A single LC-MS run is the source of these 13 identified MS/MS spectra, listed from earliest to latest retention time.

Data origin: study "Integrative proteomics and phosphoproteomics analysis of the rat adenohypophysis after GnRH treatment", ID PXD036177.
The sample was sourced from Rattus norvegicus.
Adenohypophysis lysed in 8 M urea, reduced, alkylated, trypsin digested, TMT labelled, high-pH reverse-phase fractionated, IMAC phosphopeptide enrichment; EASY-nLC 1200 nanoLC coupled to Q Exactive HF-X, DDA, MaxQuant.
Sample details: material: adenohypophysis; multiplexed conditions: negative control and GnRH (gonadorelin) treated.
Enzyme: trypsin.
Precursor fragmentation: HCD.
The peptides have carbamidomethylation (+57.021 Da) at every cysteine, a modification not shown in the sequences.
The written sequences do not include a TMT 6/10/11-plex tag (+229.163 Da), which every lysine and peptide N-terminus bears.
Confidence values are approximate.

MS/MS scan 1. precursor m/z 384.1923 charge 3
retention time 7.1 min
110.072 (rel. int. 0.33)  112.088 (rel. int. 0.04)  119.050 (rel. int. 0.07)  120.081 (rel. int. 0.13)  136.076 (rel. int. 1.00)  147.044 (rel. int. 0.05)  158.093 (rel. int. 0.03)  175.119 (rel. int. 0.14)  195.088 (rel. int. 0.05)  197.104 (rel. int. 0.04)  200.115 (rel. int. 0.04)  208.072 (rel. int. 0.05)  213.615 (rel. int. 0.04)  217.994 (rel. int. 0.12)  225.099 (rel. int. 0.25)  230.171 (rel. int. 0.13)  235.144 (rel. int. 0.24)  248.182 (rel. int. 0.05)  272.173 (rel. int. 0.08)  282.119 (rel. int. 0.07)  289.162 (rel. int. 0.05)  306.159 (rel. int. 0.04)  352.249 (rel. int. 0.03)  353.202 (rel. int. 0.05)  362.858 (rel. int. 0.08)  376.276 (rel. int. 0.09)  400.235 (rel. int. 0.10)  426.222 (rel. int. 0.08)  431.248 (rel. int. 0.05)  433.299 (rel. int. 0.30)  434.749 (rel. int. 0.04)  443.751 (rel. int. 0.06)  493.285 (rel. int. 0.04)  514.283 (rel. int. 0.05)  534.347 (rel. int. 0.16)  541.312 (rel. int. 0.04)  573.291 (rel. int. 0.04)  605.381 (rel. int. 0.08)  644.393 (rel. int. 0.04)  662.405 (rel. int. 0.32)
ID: NSM[Oxidation]FHNR 99%
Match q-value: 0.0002; Precursor neutral mass: 1149.555 Da
Fragment matches:
- immonium H, 110.072
- immonium R-NH3, 112.088
- immonium F, 120.081
- y1-NH3, 158.093
- y1, 175.119
- y3^2+, 213.615
- cleaved tag, 230.171
- y2, 289.162
- precursor-CH4SO^3+, 362.858
- y3, 426.222
- b2, 431.248
- b3-CH4SO, 514.283
- y4, 573.291

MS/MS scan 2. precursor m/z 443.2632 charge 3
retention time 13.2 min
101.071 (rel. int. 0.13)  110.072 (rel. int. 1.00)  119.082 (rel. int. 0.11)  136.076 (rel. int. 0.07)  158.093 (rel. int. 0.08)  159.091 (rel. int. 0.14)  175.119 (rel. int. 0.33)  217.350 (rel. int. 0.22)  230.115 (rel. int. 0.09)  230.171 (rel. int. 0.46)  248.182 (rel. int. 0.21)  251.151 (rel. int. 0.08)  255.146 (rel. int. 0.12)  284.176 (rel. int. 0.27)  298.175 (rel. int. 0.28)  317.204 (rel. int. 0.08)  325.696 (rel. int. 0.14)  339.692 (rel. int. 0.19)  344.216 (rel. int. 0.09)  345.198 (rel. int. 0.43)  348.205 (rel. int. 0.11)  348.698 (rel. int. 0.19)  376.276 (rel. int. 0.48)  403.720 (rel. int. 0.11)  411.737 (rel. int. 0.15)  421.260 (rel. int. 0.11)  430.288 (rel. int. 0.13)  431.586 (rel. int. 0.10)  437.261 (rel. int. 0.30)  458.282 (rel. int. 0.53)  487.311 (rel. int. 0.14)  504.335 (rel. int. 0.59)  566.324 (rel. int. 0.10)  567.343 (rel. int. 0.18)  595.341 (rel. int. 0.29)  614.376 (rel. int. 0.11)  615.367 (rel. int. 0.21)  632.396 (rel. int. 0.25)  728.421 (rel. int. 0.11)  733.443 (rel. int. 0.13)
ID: DLHTQQK 99%
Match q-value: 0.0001; Species: Rattus norvegicus; Precursor neutral mass: 1326.768 Da
Fragment matches:
- immonium Q, 101.071
- immonium H, 110.072
- int TQ, 230.115
- cleaved tag, 230.171
- int LH, 251.151
- b3^2+, 298.175
- a1, 317.204
- b4-H2O^2+, 339.692
- b1, 345.198
- b4^2+, 348.698
- y1, 376.276
- b5-H2O^2+, 403.720
- a2, 430.288
- precursor-H2O^3+, 437.261
- b2, 458.282
- y2-NH3, 487.311
- y2, 504.335
- a3, 567.343
- b3, 595.341
- y3-NH3, 615.367
- y3, 632.396
- y4, 733.443

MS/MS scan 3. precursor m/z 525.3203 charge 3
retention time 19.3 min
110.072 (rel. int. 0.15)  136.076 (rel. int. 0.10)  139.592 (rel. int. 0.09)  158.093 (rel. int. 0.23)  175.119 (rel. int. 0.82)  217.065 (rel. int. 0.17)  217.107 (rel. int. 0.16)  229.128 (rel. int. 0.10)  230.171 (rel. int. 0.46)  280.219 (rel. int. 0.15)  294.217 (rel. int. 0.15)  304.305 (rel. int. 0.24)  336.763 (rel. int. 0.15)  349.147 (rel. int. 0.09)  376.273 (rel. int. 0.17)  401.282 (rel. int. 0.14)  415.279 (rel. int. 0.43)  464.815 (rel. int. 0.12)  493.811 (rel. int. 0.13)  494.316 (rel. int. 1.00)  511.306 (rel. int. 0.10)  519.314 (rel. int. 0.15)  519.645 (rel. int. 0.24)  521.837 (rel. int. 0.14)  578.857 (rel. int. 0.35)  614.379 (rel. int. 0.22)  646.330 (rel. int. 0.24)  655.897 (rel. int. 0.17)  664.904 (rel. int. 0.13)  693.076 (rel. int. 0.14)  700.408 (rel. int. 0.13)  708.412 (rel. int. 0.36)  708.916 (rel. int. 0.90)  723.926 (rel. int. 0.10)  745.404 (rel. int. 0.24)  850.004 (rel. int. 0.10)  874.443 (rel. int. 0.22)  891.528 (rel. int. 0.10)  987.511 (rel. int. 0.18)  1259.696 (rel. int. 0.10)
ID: KIEVNNATAR 99%
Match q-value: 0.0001; Precursor neutral mass: 1572.939 Da
Fragment matches:
- y1-NH3, 158.093
- y1, 175.119
- y2-NH3, 229.128
- cleaved tag, 230.171
- b1^2+, 294.217
- b3^2+, 415.279
- b4^2+, 464.815
- precursor-H2O^3+, 519.314
- precursor-NH3^3+, 519.645
- b5^2+, 521.837
- b6^2+, 578.857
- b7^2+, 614.379
- y6, 646.330
- b8-H2O^2+, 655.897
- b8^2+, 664.904
- b9^2+, 700.408
- y7, 745.404
- y8, 874.443
- y9, 987.511

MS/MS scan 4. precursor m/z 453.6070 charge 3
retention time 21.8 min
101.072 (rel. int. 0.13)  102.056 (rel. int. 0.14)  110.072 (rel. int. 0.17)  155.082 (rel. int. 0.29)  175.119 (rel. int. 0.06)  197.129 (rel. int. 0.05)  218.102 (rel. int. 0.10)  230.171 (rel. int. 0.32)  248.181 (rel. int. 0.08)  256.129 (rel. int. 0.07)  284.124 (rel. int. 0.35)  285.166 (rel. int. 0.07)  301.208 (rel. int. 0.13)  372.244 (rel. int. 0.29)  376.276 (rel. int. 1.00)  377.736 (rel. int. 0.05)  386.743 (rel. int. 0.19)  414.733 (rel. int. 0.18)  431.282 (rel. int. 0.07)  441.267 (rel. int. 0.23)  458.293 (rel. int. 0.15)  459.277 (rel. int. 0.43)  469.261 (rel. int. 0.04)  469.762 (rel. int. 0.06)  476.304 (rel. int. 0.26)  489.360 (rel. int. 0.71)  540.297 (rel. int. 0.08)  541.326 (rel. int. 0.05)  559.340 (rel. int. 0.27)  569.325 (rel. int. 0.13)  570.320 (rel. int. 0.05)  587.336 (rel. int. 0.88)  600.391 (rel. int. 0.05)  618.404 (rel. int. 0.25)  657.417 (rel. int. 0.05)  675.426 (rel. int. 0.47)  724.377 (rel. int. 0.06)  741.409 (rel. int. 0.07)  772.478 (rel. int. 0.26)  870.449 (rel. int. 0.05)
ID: AASQPGELK 99%
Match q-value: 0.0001; Species: Rattus norvegicus; Precursor neutral mass: 1357.799 Da
Fragment matches:
- immonium Q, 101.072
- immonium E, 102.056
- int PG, 155.082
- cleaved tag, 230.171
- int PGE, 284.124
- b1, 301.208
- b2, 372.244
- y1, 376.276
- y5-H2O^2+, 377.736
- y5^2+, 386.743
- a3, 431.282
- b3-H2O, 441.267
- b3, 459.277
- y2, 489.360
- a4, 559.340
- b4-H2O, 569.325
- b4, 587.336
- y3-H2O, 600.391
- y3, 618.404
- y4-H2O, 657.417
- y4, 675.426
- b6-NH3, 724.377
- b6, 741.409
- y5, 772.478
- b7, 870.449

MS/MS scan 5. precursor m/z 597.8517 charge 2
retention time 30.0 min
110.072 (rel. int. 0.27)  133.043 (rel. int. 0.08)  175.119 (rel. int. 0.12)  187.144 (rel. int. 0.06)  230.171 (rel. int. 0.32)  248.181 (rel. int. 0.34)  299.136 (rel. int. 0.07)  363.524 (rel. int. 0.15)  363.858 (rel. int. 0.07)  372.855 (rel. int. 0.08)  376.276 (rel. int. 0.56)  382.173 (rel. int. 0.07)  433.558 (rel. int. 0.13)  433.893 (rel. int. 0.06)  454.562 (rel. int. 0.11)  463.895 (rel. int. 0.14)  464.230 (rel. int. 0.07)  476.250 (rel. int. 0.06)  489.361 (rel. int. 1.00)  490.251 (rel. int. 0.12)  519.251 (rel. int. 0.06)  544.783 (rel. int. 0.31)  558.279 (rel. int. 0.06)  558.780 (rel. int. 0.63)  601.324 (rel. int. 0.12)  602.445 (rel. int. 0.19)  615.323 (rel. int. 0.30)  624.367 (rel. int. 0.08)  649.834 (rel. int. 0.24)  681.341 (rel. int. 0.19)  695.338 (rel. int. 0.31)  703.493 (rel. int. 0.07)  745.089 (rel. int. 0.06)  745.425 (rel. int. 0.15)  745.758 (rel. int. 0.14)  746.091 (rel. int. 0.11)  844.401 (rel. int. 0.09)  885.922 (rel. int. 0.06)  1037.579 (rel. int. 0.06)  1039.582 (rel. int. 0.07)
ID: SVAHLPWR 90%
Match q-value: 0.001; Species: Rattus norvegicus; Precursor neutral mass: 1193.689 Da
Fragment matches:
- immonium H, 110.072
- y1, 175.119
- cleaved tag, 230.171
- b4, 624.367

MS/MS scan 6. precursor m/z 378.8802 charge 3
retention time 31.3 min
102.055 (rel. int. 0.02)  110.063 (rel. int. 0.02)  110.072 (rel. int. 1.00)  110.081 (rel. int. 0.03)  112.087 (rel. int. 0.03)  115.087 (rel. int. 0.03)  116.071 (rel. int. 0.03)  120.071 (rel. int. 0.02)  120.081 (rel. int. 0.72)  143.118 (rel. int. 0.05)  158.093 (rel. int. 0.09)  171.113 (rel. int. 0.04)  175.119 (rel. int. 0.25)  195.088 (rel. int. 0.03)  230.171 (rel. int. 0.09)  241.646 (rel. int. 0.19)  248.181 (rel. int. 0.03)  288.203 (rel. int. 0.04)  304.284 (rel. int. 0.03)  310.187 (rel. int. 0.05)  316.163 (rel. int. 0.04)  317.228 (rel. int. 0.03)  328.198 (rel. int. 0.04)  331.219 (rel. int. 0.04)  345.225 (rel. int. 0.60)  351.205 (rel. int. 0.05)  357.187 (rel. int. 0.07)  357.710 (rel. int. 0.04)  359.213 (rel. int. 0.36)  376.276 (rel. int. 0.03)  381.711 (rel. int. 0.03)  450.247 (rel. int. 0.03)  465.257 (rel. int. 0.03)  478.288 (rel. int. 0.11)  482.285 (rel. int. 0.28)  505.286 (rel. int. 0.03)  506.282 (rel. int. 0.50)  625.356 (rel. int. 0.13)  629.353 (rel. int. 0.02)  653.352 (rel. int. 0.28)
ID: EFFHGLR 99%
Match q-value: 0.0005; Species: Rattus norvegicus; Precursor neutral mass: 1133.619 Da
Fragment matches:
- immonium E, 102.055
- immonium H, 110.072
- immonium R-NH3, 112.087
- immonium F, 120.081
- int GL-CO, 143.118
- y1-NH3, 158.093
- int GL, 171.113
- y1, 175.119
- int HG, 195.088
- cleaved tag, 230.171
- y4^2+, 241.646
- y2, 288.203
- y3-NH3, 328.198
- a1, 331.219
- y3, 345.225
- b1, 359.213
- y4-NH3, 465.257
- a2, 478.288
- y4, 482.285
- b2, 506.282
- a3, 625.356
- y5, 629.353
- b3, 653.352

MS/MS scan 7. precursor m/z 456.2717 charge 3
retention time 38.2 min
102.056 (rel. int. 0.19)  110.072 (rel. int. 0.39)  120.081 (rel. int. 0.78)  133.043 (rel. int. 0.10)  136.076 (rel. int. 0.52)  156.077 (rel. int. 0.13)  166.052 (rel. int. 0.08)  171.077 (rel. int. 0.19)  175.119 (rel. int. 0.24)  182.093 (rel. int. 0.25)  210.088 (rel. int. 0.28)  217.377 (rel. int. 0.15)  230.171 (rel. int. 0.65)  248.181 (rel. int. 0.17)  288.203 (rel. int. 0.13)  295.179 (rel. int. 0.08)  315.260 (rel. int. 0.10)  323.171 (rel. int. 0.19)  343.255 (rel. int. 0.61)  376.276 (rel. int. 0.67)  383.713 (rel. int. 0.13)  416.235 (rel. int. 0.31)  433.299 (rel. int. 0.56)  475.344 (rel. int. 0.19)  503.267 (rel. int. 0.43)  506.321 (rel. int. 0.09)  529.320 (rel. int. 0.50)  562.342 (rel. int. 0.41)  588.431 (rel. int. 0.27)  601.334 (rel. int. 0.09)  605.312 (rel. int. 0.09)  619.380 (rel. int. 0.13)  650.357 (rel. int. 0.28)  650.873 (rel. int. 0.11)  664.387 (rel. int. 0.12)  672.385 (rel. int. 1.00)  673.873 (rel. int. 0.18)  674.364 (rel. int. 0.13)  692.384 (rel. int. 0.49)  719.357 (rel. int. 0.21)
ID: ADLYLEGK 99%
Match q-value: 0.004; Species: Rattus norvegicus; Precursor neutral mass: 1365.793 Da
Fragment matches:
- immonium E, 102.056
- immonium Y, 136.076
- cleaved tag, 230.171
- y1, 376.276
- b2, 416.235
- y2, 433.299
- b3, 529.320
- y3, 562.342
- a4, 664.387
- b4, 692.384

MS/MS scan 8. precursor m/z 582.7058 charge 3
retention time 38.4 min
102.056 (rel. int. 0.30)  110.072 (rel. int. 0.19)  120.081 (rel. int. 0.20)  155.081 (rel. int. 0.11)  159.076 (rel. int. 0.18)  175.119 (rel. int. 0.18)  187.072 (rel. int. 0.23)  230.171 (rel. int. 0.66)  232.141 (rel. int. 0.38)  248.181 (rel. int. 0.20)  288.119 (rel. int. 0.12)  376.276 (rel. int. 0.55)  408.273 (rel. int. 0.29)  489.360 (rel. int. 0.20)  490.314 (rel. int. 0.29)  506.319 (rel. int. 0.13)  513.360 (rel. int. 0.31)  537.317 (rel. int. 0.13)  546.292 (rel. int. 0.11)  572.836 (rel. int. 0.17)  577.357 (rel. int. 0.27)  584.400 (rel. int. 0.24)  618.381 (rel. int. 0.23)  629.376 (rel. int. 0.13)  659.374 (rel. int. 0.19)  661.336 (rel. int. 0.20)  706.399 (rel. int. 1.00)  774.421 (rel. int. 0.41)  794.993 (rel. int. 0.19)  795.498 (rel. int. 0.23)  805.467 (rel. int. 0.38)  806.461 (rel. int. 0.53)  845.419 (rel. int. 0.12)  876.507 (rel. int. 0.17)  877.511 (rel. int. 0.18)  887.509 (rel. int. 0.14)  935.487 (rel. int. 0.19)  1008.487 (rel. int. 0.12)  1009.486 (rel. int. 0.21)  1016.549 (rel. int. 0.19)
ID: KLDEEALLK 90%
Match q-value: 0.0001; Species: Rattus norvegicus; Precursor neutral mass: 1745.096 Da
Fragment matches:
- immonium E, 102.056
- cleaved tag, 230.171
- y1, 376.276
- b3^2+, 408.273
- y2, 489.360
- b5^2+, 537.317
- b6^2+, 572.836
- b7^2+, 629.376

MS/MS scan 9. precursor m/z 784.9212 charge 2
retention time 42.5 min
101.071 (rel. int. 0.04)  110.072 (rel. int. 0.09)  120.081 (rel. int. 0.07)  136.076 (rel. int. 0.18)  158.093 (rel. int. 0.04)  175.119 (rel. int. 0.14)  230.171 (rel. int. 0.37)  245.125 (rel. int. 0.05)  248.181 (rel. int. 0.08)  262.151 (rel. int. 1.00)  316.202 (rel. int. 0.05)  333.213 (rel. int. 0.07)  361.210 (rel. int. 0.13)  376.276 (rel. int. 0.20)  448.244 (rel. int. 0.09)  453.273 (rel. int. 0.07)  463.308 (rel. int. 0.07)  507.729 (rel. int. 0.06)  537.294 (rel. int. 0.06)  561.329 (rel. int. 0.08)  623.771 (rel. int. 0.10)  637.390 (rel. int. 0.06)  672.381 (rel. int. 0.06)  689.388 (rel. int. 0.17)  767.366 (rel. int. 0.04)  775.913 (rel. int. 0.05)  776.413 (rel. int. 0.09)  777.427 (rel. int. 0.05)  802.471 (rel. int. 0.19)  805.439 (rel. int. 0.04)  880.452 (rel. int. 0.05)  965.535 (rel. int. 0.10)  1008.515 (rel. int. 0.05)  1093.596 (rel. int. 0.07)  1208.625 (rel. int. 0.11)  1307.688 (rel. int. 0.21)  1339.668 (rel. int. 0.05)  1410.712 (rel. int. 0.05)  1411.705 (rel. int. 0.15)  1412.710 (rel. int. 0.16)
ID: MSLQLYQVDSR 99%
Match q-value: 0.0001; Species: Rattus norvegicus; Precursor neutral mass: 1567.828 Da
Fragment matches:
- immonium Q, 101.071
- immonium Y, 136.076
- y1-NH3, 158.093
- y1, 175.119
- cleaved tag, 230.171
- y2-NH3, 245.125
- y2, 262.151
- a1, 333.213
- b1, 361.210
- b2, 448.244
- b3, 561.329
- b4, 689.388
- y6, 767.366
- precursor-H2O^2+, 775.913
- precursor-NH3^2+, 776.413
- b5, 802.471
- y7, 880.452
- b6, 965.535
- y8, 1008.515
- b7, 1093.596
- y10, 1208.625
- b9, 1307.688

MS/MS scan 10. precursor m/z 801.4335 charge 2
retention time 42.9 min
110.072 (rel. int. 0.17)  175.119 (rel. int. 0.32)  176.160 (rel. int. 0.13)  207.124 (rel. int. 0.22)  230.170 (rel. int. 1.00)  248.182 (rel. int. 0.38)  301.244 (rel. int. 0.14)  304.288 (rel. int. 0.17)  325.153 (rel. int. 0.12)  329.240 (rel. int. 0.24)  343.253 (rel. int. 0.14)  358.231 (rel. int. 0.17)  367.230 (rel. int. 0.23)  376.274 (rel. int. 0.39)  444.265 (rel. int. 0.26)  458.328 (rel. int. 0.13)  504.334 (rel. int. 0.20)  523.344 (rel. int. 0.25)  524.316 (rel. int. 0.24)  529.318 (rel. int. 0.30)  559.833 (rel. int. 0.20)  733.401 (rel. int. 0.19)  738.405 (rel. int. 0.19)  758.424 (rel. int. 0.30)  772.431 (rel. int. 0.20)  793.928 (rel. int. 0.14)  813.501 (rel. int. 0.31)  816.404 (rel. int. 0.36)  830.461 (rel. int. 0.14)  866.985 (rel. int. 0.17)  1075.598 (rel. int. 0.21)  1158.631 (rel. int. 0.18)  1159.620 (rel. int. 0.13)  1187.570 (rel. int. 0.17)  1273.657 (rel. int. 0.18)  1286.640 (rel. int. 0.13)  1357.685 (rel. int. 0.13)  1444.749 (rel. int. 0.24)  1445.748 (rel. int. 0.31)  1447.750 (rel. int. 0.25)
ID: HMYVFGDFK 90%
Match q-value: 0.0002; Species: Rattus norvegicus; Precursor neutral mass: 1600.852 Da
Fragment matches:
- immonium H, 110.072
- cleaved tag, 230.170
- b1, 367.230
- y1, 376.274
- y2, 523.344
Probable second peptide in the scan: VDLSQPLIATCR (2+, m/z 801.45): y1 175.119, b2 444.265, y6 733.401, y7 830.461, y10 1158.631, y11 1273.657

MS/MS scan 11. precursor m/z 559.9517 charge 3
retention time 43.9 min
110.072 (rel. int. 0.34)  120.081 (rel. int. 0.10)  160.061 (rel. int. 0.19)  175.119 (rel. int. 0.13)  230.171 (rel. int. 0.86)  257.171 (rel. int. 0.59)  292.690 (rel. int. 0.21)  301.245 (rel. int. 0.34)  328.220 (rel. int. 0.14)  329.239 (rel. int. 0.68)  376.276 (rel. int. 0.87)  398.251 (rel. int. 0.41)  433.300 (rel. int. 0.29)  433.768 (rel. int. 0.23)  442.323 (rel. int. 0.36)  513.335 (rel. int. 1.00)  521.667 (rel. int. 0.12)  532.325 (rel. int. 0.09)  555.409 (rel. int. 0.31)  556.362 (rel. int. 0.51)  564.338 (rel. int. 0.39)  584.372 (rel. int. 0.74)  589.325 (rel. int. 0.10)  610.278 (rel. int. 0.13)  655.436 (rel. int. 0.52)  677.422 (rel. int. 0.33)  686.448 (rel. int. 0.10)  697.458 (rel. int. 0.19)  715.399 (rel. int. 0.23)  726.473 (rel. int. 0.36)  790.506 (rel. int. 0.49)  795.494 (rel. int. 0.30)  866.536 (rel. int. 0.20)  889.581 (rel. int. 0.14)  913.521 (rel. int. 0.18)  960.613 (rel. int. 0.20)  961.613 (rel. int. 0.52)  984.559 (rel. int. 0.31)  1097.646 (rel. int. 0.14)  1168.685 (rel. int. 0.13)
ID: LWADPGAQACFGR 90%
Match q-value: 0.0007; Species: Rattus norvegicus; Precursor neutral mass: 1676.833 Da
Fragment matches:
- immonium F, 120.081
- y1, 175.119
- cleaved tag, 230.171
- y5, 610.278
- b4, 715.399

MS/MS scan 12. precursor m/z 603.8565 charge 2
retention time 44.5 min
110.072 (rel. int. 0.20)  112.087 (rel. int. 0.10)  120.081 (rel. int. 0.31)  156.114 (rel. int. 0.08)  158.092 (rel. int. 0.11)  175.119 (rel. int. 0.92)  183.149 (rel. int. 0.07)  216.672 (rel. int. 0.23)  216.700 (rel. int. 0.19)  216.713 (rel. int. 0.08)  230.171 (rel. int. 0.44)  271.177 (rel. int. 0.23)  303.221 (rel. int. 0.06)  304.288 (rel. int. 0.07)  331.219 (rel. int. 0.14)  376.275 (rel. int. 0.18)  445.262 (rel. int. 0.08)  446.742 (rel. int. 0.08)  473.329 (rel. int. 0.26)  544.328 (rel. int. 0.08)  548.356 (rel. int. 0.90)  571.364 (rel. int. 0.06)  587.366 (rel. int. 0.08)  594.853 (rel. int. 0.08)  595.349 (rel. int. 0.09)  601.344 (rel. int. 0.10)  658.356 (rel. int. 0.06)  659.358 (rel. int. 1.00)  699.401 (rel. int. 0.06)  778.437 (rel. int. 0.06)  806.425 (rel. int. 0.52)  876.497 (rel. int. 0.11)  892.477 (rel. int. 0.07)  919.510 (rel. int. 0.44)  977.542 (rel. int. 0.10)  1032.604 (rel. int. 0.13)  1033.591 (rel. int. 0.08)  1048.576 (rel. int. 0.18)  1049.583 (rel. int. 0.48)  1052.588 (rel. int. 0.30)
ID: TNVDFLLR 99%
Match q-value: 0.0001; Species: Rattus norvegicus; Precursor neutral mass: 1205.698 Da
Fragment matches:
- immonium R-NH3, 112.087
- immonium F, 120.081
- y1-NH3, 158.092
- y1, 175.119
- cleaved tag, 230.171
- y2-NH3, 271.177
- a1, 303.221
- b1, 331.219
- b2, 445.262
- b3, 544.328
- y4, 548.356
- precursor-H2O^2+, 594.853
- precursor-NH3^2+, 595.349
- b4, 659.358
- b5, 806.425
- y7, 876.497
- b6, 919.510
- b7, 1032.604

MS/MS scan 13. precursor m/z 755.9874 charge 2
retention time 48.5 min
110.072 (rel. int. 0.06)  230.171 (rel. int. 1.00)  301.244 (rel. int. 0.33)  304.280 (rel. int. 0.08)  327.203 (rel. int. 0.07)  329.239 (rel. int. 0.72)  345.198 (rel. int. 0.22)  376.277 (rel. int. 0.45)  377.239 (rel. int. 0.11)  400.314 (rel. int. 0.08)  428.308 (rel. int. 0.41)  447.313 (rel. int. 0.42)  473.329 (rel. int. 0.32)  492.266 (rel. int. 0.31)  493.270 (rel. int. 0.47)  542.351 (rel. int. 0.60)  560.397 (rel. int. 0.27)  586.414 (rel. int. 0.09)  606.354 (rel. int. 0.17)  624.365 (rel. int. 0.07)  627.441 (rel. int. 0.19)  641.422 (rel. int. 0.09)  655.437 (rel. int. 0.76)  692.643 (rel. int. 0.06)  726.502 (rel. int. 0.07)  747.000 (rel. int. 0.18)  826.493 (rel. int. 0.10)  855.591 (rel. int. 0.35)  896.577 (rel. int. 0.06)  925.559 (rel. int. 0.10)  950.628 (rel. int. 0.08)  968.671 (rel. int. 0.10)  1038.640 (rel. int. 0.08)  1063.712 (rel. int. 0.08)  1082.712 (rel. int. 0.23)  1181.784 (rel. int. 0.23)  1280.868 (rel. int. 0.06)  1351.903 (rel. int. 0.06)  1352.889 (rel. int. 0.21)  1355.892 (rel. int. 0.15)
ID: DPSLLAVIPK 99%
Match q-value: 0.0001; Precursor neutral mass: 1509.960 Da
Fragment matches:
- cleaved tag, 230.171
- b1, 345.198
- y1, 376.277
- y2, 473.329
- y3, 586.414
- b6, 826.493
- b7, 925.559
- b8, 1038.640